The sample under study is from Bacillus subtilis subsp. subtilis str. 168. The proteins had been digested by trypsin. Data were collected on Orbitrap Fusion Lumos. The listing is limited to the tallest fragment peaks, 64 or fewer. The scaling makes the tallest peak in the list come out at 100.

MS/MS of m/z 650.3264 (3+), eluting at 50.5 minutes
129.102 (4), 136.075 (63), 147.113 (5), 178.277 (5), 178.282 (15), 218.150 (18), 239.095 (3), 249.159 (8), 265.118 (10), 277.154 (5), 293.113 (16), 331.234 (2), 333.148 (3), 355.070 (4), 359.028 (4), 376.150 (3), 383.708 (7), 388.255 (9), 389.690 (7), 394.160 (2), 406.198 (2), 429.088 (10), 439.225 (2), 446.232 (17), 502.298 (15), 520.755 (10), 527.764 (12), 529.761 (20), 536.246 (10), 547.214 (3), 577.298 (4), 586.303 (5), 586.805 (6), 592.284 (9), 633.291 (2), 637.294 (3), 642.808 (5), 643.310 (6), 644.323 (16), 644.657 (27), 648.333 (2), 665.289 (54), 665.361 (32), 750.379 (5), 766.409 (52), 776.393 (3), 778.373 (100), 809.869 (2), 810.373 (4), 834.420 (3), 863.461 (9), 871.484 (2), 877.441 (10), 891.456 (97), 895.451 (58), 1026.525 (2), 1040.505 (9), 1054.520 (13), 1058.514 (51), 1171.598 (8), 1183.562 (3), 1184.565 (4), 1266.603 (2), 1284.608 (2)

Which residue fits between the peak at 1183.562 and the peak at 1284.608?
The gap equals 101.046 and corresponds to threonine (T), which has a residue mass of 101.048.

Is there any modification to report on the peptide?
Negative.

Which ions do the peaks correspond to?
147.113 = y1, 218.150 = y2, 331.234 = y3, 388.255 = y4, 502.298 = y5, 665.361 = y6, 766.409 = y7, 383.708 = y7 2+, 895.451 = y8, 1058.514 = y9, 529.761 = y9 2+, 1171.598 = y10, 586.303 = y10 2+, 536.246 = b4, 665.289 = b5, 333.148 = b5 2+, 778.373 = b6, 389.690 = b6 2+, 891.456 = b7, 446.232 = b7 2+, 1054.520 = b8, 527.764 = b8 2+, 1183.562 = b9, 592.284 = b9 2+, 1284.608 = b10, 642.808 = b10 2+, 809.869 = b13 2+, 129.102 = y1-H2O, 648.333 = y6-NH3, 877.441 = y8-H2O, 439.225 = y8-H2O 2+, 1040.505 = y9-H2O, 520.755 = y9-H2O 2+, 577.298 = y10-H2O 2+, 1266.603 = b10-H2O, 637.294 = a5, 750.379 = a6, 863.461 = a7, 1026.525 = a8, 644.323 = parent-H2O 3+, 249.159 = int. LY-CO, 265.118 = int. TY, 277.154 = int. LY, 293.113 = int. YE, 376.150 = int. YET-H2O, 394.160 = int. YET, 406.198 = int. LYE, 136.075 = imm. Y, 586.805 = y10 2+ 13C, 643.310 = b10 2+ 13C, 644.657 = parent-H2O 3+ 13C, 810.373 = b13 2+ 13C, 1184.565 = b9 13C

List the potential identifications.
  RTYDEILYETYNGIAK, probability 99%

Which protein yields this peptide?
1,4-dihydroxy-2-naphthoyl-CoA synthase (menB, P23966), residues 8 to 23.